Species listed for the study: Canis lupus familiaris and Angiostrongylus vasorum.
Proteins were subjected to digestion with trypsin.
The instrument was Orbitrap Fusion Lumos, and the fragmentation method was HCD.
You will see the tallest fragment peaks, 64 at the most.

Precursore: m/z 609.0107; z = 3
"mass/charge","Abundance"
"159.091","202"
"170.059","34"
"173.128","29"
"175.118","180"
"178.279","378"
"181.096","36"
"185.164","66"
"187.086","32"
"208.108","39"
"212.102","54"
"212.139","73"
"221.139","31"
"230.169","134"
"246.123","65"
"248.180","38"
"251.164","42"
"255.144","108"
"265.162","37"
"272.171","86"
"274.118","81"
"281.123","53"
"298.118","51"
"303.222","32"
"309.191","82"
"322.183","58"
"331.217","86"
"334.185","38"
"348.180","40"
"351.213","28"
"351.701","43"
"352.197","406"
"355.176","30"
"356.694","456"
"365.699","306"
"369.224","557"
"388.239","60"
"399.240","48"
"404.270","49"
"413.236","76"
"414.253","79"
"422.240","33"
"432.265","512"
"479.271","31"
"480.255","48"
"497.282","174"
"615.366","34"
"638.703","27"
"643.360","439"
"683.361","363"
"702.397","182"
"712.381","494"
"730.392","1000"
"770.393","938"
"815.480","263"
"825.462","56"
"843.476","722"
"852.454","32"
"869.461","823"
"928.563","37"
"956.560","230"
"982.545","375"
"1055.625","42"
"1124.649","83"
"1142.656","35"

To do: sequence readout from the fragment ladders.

At charge 3+, a precursor m/z of 609.0107 gives a neutral mass of 1824.010 Da.

y series (read from the C-terminus; start 19.018, water plus a proton):
y1 175.118: +156.100 = R
y2 272.171: +97.053 = P
y3 369.224: +97.053 = P
y4 497.282: +128.058 = Q
y5 683.361: +186.079 = W
y6 770.393: +87.032 = S
y7 869.461: +99.068 = V
y8 982.545: +113.084 = L/I
Taking the last y ion from MH+ leaves 842.47 = a gap, left open

With a proton (1.007) as the starting point, the b ladder from the N-terminus reads:
b1 331.217: +330.210 = T with the terminal +229.16
b2 432.265: +101.048 = T
b4 643.360: +211.095 = tentatively N + P, order unknown
b5 730.392: +87.032 = S
b6 843.476: +113.084 = L/I
b7 956.560: +113.084 = L/I
b8 1055.625: +99.065 = V
b9 1142.656: +87.031 = S

These singly charged ions give only part of the sequence: [TMT6plex]-TT[211.095 Da]SLLVSWQPPR. I and L are not distinguished.

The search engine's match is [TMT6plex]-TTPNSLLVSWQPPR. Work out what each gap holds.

211.095: PN, 211.096 by calculation
The peptide's calculated mass is 1824.010 Da.

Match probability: 0.99
Annotated peaks: 159.091: immonium W; 175.118: y1; 212.102: int(PN); 230.169: cleaved tag; 246.123: int(SW-CO); 255.144: y2-NH3; 272.171: y2; 274.118: int(SW); 303.222: a1; 331.217: b1; 351.213: y3-H2O; 352.197: y3-NH3; 369.224: y3; 404.270: a2; 414.253: b2-H2O; 432.265: b2; 479.271: y4-H2O; 480.255: y4-NH3; 497.282: y4; 615.366: a4; 643.360: b4; 683.361: y5; 702.397: a5; 712.381: b5-H2O; 730.392: b5; 770.393: y6; 815.480: a6; 825.462: b6-H2O; 843.476: b6; 869.461: y7; 928.563: a7; 956.560: b7; 982.545: y8; 1055.625: b8; 1124.649: b9-H2O; 1142.656: b9